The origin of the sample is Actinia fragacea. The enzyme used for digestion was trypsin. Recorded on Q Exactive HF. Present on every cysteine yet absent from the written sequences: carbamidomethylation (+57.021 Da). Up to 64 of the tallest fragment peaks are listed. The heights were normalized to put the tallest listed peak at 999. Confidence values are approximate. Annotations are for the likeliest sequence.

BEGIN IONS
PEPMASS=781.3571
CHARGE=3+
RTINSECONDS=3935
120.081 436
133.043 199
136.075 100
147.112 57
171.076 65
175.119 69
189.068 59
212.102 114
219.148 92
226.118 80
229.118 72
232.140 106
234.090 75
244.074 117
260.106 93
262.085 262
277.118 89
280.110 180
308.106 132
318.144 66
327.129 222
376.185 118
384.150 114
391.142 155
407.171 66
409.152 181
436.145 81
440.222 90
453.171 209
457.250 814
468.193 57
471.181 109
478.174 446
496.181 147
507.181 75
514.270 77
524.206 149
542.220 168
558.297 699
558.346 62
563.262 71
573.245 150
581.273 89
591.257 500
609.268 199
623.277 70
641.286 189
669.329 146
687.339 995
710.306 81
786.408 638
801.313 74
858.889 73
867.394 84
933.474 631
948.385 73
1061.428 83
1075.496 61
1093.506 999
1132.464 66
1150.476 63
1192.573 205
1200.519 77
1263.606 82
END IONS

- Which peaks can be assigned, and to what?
  175.119 is y1, 232.140 is y2, 457.250 is y4, 558.297 is y5, 687.339 is y6, 786.408 is y7, 933.474 is y8, 1093.506 is y9, 1192.573 is y10, 1263.606 is y11, 867.394 is y16 2+, 262.085 is b2, 409.152 is b3, 496.181 is b4, 609.268 is b5, 1150.476 is b11, 440.222 is y4-NH3, 669.329 is y6-H2O, 1075.496 is y9-H2O, 858.889 is y16-NH3 2+, 244.074 is b2-H2O, 391.142 is b3-H2O, 478.174 is b4-H2O, 591.257 is b5-H2O, 1061.428 is b10-H2O, 1132.464 is b11-H2O, 133.043 is a1, 234.090 is a2, 468.193 is a4, 581.273 is a5, 212.102 is internal-PN, 226.118 is internal-PQ, 229.118 is internal-VE, 260.106 is internal-VC, 280.110 is internal-CF-CO, 308.106 is internal-CF, 327.129 is internal-PND, 376.185 is internal-FVE, 384.150 is internal-PNDG, 407.171 is internal-VCF, 471.181 is internal-PNDGS, 542.220 is internal-PNDGSA, 120.081 is F immonium

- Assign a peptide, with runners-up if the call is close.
  CTFSIPNDGSAVCFVETPQGR 99%

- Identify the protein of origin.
  NACHT domain- and WD repeat-containing protein 1-like isoform X1 (LOC116288205, A0A6P8H377, Actinia tenebrosa), residues 1153 to 1173.

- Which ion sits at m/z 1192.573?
  Peak at m/z 1192.573, assigned y10: the last 10 residues (VCFVETPQGR), charge 1+.

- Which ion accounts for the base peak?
  Identity of m/z 1093.506: y9 - the last 9 residues (CFVETPQGR), charge 1+.